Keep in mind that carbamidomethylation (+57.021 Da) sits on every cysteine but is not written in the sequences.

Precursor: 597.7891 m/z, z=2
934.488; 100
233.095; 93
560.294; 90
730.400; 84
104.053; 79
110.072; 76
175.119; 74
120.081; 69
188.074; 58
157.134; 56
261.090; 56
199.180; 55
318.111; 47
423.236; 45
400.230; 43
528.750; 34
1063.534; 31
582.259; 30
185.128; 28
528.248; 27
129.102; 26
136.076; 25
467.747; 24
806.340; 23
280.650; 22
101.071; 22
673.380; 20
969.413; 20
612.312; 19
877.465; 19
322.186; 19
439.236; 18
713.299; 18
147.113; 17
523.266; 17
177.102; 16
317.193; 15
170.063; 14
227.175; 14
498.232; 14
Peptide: MEGFGIHTFR [99%]
Modified residues: none; Elemental formula: C54H79N15O14S; Monoisotopic mass: 1193.5652 Da; Precursor mass error: -1.3 ppm; Matched intensity: 62%; Cleavages seen: 9 of 9; Peptide ends: one end was not made by the enzyme; Residues whose order the peaks leave open: none
Marked peaks: Imm-M 104.053, Imm-H 110.072, Imm-F 120.081, y1 175.119, a2 233.095, b2 261.090, b3 318.111, y2 322.186, y3 423.236, y7²⁺ 439.236, y8²⁺ 467.747, y9-H2O²⁺ 523.266, y4 560.294, y5 673.380, y6 730.400, y7 877.465, y8 934.488, y9 1063.534

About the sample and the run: The protease used was trypsin. The peptide ions were fragmented by HCD; the mass spectrometer was Q Exactive HF.